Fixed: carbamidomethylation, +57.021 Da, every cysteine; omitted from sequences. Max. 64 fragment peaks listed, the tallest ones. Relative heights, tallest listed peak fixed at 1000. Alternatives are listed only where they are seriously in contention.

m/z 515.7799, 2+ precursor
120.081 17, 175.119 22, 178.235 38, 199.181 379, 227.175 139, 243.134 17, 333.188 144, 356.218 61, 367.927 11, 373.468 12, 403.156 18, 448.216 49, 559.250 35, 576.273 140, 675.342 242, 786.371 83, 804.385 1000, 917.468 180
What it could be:
1. IIEVQDGTR [99%]
Modifications: none
Precursor mass error: -0.2 ppm
Observed mass: 1029.545 Da
Order not fixed by the main ion series: G7-T8
Identified fragments:
175.119 y1
333.188 y3
448.216 y4
576.273 y5
675.342 y6
804.385 y7
917.468 y8
227.175 b2
356.218 b3
559.250 y5-NH3
786.371 y7-H2O
199.181 a2
243.134 internal IE

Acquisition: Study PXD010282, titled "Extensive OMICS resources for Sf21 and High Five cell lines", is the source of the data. The study covers Spodoptera frugiperda and Trichoplusia ni. Experimental condition: strain: High Five; material: cells; extract: tryptic peptides, high pH reversed-phase prefractionated; method: MaxQuant Andromeda peak list, HCD FTMS. The proteins were cleaved with trypsin. Peaks come from MaxQuant's processed lists, in which most multiply charged fragments are given as 1+.